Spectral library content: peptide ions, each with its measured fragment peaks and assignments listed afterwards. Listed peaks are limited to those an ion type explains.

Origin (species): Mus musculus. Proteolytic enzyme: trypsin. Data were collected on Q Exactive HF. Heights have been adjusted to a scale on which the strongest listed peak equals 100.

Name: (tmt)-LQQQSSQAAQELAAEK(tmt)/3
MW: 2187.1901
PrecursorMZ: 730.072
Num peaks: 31
143.082 17 internal-AA
200.103 21 internal-QA
216.098 20 internal-QS
230.170 100 intact tag
240.098 25 internal-QE-H2O
258.109 29 internal-QE
271.140 5 internal-QAA
315.259 7 a1
329.145 7 internal-AQE
343.254 29 b1
376.276 89 y1
471.313 57 b2
487.307 7 y2-H2O
505.318 68 y2
571.374 5 a3
576.356 79 y3
599.372 43 b3
647.393 70 y4
699.431 9 a4
727.430 52 b4
760.477 23 y5
814.462 46 b5
883.483 9 b6-H2O
889.518 6 y6
901.494 26 b6
1001.559 12 a7
1011.542 7 b7-H2O
1029.554 36 b7
1100.590 21 b8
1171.627 6 b9
1172.630 6 b9 M+1
Posterior probability: 99%

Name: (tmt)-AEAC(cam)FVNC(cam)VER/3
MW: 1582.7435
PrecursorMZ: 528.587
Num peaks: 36
120.081 100 imm F
133.043 16 imm C(cam)
157.108 1 y1-H2O
158.092 6 y1-NH3
175.119 33 y1
201.124 2 internal-VE-CO
214.119 2 internal-VN
229.118 3 internal-VE
230.170 43 intact tag
232.111 6 internal-C(cam)V-CO
247.086 2 internal-NC(cam)-CO
260.106 3 internal-C(cam)V
273.212 8 a1
275.081 12 internal-NC(cam)
286.150 2 y2-H2O
287.135 6 y2-NH3
301.207 14 b1
304.161 7 y2
374.149 8 internal-VNC(cam)
386.203 2 y3-NH3
402.255 9 a2
403.230 8 y3
430.250 50 b2
473.292 10 a3
501.287 40 b3
546.234 2 y4-NH3
563.260 10 y4
633.323 32 a4
660.277 11 y5-NH3
661.317 47 b4
677.303 32 y5
759.344 3 y6-NH3
776.372 11 y6
780.391 10 a5
808.386 7 b5
923.441 3 y7
Posterior probability: 99%

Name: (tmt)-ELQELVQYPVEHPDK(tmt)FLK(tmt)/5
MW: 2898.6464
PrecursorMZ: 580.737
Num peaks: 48
120.081 27 imm F
136.076 30 imm Y
169.134 22 internal-PV-CO
197.129 19 internal-PV
213.087 13 internal-PD
215.139 3 internal-EL-CO
228.135 16 internal-VQ
230.170 68 intact tag
233.129 3 internal-YP-CO
242.150 3 internal-LQ
243.134 4 internal-EL
249.099 5 internal-EH-H2O
261.123 3 internal-YP
267.109 11 internal-EH
326.171 19 internal-PVE
331.218 8 a1
359.213 40 b1
366.177 3 internal-VEH
376.276 46 y1
402.594 4 y6+++
444.302 4 a2
448.279 4 y7+++
463.230 9 internal-PVEH
472.297 44 b2
489.358 7 y2
497.347 38 y4++
554.860 5 y5++
556.668 17 y10+++
572.360 12 a3
600.356 52 b3
603.386 100 y6++
636.429 4 y3
662.912 4 y7-H2O++
671.917 17 y7++
672.418 17 y7++ M+1
675.309 3 internal-PVEHPD
701.405 24 a4
712.370 4 b4-NH3
717.414 3 internal-PDK(tmt)F
724.425 16 y14+++
727.434 5 y8-H2O++
729.398 93 b4
736.437 9 y8++
785.972 4 y9++
834.497 13 y10++
835.002 15 y10++ M+1
842.481 17 b5
1205.766 12 y6
Posterior probability: 99%

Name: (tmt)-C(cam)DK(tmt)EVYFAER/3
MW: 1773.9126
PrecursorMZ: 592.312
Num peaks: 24
120.081 26 imm F
136.076 31 imm Y
157.109 3 y1-H2O
158.093 16 y1-NH3
175.119 86 y1
230.170 100 intact tag
287.135 5 y2-NH3
304.161 3 y2
358.172 5 y3-NH3
362.206 7 a1
375.199 5 y3
390.201 7 b1
431.747 7 b3++
496.268 38 b4++
505.227 19 b2
522.272 4 y4
545.802 32 b5++
602.333 4 internal-DK(tmt)E
627.334 27 b6++
635.853 9 y8++
685.331 8 y5
700.867 6 b7++
784.399 10 y6
913.444 4 y7
Posterior probability: 99%

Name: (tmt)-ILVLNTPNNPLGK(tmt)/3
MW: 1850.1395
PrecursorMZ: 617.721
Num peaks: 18
183.149 17 internal-PL-CO
184.108 5 internal-PN-CO
211.144 6 internal-PL
212.103 27 internal-PN
230.170 100 intact tag
315.260 17 a1
326.146 16 internal-PNN
343.254 67 b1
376.276 58 y1
433.297 94 y2
456.338 68 b2
527.412 7 a3
546.382 37 y3
555.407 97 b3
643.434 60 y4
668.491 53 b4
782.533 49 b5
865.570 5 b6-H2O
Posterior probability: 99%